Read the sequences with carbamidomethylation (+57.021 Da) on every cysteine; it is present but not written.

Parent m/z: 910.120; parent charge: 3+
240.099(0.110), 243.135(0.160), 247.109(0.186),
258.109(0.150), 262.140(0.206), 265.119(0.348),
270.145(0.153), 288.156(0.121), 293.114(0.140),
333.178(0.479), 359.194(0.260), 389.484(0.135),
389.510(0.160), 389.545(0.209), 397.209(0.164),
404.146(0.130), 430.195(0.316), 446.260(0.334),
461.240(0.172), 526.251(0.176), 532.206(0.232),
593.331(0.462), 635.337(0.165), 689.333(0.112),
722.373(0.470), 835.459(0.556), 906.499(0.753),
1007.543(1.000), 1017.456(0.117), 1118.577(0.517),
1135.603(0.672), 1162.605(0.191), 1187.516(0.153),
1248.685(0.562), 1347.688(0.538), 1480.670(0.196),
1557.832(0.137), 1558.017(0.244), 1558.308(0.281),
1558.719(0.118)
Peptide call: EYEQIEKDCTALLQTALEFIADK
Posterior probability: 99%
Monoisotopic mass: 2727.3313 Da
Share of listed intensity explained: 67%
Cleavages seen: 11 of 22
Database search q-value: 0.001
Measured neutral mass: 2727.338 Da
Peptide ends: one end was not made by the enzyme
Explained peaks: 262.140 -> y2+, 333.178 -> y3+, 446.260 -> y4+, 593.331 -> y5+, 722.373 -> y6+, 835.459 -> y7+, 906.499 -> y8+, 1007.543 -> y9+, 1135.603 -> y10+, 1248.685 -> y11+, 293.114 -> b2+, 1480.670 -> b12+, 1118.577 -> y10-NH3+, 404.146 -> b3-H2O+, 532.206 -> b4-H2O+, 1017.456 -> b8-H2O+, 265.119 -> a2+, 240.099 -> internal EQ-H2O, 243.135 -> internal IE, 258.109 -> internal EQ, 461.240 -> internal ALEF

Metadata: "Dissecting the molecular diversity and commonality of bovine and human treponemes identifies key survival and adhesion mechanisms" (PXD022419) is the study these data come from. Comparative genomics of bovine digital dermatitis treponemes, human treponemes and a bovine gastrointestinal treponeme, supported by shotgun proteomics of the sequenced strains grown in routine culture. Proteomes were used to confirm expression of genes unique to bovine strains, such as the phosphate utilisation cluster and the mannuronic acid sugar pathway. The sample: organism: Treponema phagedenis; material: cell pellet. For digestion, trypsin was used. MS used: Q Exactive.